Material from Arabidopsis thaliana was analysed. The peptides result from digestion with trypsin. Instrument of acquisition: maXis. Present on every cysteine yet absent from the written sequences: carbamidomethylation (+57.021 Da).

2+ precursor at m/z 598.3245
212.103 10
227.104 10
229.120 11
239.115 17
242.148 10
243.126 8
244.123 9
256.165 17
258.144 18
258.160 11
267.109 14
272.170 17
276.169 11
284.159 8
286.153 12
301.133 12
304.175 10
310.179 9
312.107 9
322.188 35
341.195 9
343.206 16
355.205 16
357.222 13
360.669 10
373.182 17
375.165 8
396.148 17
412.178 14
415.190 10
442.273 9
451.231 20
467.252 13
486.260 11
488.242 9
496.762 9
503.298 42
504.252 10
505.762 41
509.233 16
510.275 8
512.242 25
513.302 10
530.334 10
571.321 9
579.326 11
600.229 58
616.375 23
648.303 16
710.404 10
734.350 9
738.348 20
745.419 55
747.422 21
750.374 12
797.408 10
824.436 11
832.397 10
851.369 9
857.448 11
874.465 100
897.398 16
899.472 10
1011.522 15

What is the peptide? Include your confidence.
- AIHEEIINTR, 99%

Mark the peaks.
y2+ 276.169; y4+ 503.298; y5+ 616.375; y6+ 745.419; y7+ 874.465; y8+ 1011.522; b3+ 322.188; b4+ 451.231; y2-H2O+ 258.160; y3-NH3+ 373.182; y4-NH3+ 486.260; y7-NH3+ 857.448; b3-H2O+ 304.175; internal IHEE 509.233

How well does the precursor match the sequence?
Calculated m/z: 598.3251; error: -1.0 ppm.